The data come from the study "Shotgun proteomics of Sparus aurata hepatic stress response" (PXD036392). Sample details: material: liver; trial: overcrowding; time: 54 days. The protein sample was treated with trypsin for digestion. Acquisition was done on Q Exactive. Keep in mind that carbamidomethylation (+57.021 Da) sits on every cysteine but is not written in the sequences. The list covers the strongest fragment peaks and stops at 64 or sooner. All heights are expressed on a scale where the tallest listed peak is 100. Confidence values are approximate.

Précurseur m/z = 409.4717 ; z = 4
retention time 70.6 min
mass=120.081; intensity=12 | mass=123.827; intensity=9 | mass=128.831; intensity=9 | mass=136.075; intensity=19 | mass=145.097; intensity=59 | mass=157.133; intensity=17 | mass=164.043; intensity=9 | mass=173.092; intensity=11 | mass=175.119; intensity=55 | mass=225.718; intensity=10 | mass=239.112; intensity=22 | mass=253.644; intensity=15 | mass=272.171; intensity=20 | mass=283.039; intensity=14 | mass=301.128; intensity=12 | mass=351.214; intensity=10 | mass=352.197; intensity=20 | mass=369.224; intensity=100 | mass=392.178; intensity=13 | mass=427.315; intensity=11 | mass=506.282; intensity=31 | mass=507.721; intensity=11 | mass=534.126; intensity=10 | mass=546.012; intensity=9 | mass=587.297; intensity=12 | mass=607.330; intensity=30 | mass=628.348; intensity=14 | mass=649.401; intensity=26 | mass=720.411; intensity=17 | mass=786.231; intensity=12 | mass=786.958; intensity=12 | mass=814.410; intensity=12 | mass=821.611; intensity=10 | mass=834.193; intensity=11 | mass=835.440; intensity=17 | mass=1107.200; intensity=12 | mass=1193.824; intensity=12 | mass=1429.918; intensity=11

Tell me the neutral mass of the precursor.
Applying (m/z − 1.00728) × 4 yields 1633.858 Da.

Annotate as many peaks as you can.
{"y1": 175.119, "y2": 272.171, "y3": 369.224, "y4": 506.282, "y4++": 253.644, "y5": 607.330, "y6": 720.411, "y7": 835.440, "b2": 173.092, "y3-H2O": 351.214, "y3-NH3": 352.197, "a2": 145.097, "internal TH": 239.112, "internal HY": 301.128, "internal YLD": 392.178, "imm. Y": 136.075}

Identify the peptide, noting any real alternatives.
TALTHYLDITHPPR 0.99

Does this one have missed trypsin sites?
No missed cleavages.

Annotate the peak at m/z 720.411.
m/z 720.411 is assigned as y6, that is, the last 6 residues (ITHPPR), charge 1+.